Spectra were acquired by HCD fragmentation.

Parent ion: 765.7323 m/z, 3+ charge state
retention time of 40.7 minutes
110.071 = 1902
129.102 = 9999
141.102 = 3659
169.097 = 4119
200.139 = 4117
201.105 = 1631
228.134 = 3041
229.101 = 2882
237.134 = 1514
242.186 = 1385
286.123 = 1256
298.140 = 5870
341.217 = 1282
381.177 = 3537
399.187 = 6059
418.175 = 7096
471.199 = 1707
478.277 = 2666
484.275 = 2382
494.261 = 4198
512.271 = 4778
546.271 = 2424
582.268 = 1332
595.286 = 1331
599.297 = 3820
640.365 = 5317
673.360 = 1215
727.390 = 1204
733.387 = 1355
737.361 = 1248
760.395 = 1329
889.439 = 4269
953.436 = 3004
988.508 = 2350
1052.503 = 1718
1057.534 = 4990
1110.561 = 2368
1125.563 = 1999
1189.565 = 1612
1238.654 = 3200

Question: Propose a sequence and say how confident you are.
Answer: PAETLKPMGNAKPAETLKPMGN, 99%

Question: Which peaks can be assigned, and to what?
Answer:
* 141.102 = a2
* 169.097 = b2
* 200.139 = int(AK)
* 201.105 = int(PM-28)
* 229.101 = int(PM)
* 242.186 = int(LK)
* 286.123 = int(PMG)
* 298.140 = b3
* 381.177 = b4-18
* 399.187 = b4
* 418.175 = y4
* 471.199 = int(PMGNA)
* 484.275 = a5
* 494.261 = b5-18
* 512.271 = b5
* 546.271 = y5
* 599.297 = int(PMGNAK)
* 640.365 = b6
* 760.395 = y7
* 889.439 = y8
* 1057.534 = y10
* 1110.561 = b11
* 1238.654 = b12

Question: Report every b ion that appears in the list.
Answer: b2, b3, b4, b5, b6, b11 and b12.

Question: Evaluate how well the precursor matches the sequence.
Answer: m/z (calc) = 765.7327; error = -0.5 ppm.